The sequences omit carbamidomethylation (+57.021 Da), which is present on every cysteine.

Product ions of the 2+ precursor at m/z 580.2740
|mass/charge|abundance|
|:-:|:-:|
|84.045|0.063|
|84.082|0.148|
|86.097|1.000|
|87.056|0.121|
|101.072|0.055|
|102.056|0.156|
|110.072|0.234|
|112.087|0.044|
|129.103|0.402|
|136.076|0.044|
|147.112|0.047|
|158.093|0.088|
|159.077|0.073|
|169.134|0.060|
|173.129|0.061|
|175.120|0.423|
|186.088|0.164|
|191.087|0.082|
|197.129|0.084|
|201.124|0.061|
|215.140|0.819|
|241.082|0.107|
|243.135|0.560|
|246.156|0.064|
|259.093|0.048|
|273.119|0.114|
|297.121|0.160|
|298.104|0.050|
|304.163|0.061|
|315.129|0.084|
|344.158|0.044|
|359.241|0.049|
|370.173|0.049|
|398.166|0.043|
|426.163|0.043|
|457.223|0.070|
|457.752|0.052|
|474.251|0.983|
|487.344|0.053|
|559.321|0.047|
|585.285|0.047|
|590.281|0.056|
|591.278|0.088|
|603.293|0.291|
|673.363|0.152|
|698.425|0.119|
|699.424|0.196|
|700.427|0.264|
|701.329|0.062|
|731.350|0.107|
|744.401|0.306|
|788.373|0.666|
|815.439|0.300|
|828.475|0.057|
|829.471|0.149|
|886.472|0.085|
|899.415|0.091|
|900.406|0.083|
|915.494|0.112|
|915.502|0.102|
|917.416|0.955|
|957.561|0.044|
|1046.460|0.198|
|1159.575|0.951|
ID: LEEGQEPMAR (0.99)
Mods: none
Precursor mass error: -0.4 ppm
Explained intensity: 58%
Source protein: DUF5129 domain-containing protein (SRIMR7_04930, A0ABY3YVE8)
Location: 355-364
Order not shown by the fragments: P7-M8
What each peak is:
84.045: imm E-H2O
86.097: imm L/I
101.072: imm Q
102.056: imm E
112.087: imm R-NH3
158.093: y1-NH3
175.120: y1
186.088: internal GQ
215.140: a2
241.082: internal EE-H2O
243.135: b2
246.156: y2
259.093: internal EE
297.121: internal EGQ-H2O
315.129: internal EGQ
457.223: y4-NH3
474.251: y4
585.285: y5-H2O
603.293: y5
731.350: y6
788.373: y7
917.416: y8
1046.460: y9

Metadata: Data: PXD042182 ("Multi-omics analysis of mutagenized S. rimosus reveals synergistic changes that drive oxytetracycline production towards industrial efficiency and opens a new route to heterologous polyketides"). The sample originates from Streptomyces rimosus subsp. rimosus. Sample conditions: material: cells. Proteins were digested with trypsin. Recorded on Q Exactive HF. Processing: isotope clusters collapsed and converted to charge 1; other peaks left as measured.